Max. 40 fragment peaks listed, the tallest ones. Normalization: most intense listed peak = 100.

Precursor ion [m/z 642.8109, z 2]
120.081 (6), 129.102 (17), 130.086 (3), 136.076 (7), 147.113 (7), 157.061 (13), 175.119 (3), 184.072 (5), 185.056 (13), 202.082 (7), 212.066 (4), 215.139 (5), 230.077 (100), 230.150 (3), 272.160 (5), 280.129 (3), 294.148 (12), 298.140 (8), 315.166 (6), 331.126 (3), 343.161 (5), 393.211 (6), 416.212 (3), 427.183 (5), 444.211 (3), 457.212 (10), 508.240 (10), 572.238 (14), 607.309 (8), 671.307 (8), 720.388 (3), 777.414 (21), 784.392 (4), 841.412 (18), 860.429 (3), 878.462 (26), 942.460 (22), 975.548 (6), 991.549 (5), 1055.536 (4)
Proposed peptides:
1. (fo)-NSITGLVDYM(ox)K (confidence 0.75)
2. NS(fo)ITGLVDYM(ox)K (confidence 0.10)
The peaks do not settle the modification site.
Measured neutral mass: 1283.607 Da
Ion assignments, assuming the first:
120.081 6 unknown
129.102 17 y1-H2O
130.086 3 y1-NH3
136.076 7 imm. Y
147.113 7 y1
157.061 13 unknown
175.119 3 unknown
184.072 5 unknown
185.056 13 unknown
202.082 7 a2
212.066 4 b2-H2O
215.139 5 internal IT
230.077 100 b2
230.150 3 y2-CH4SO
272.160 5 internal ITG
280.129 3 unknown
294.148 12 y2
298.140 8 unknown
315.166 6 a3
331.126 3 unknown
343.161 5 b3
393.211 6 y3-CH4SO
416.212 3 a4
427.183 5 b4-NH3
444.211 3 b4
457.212 10 y3
508.240 10 y4-CH4SO
572.238 14 y4
607.309 8 y5-CH4SO
671.307 8 y5
720.388 3 y6-CH4SO
777.414 21 y7-CH4SO
784.392 4 y6
841.412 18 y7
860.429 3 unknown
878.462 26 y8-CH4SO
942.460 22 y8
975.548 6 unknown
991.549 5 y9-CH4SO
1055.536 4 y9

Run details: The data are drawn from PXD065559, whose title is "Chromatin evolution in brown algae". The sample: organism: Undaria pinnatifida; medium: Provasoli enriched seawater; extract: acid-extracted histones, in-gel trypsin digest; method: Orbitrap Astral, data-dependent acquisition. The digestion used trypsin. These are HCD spectra.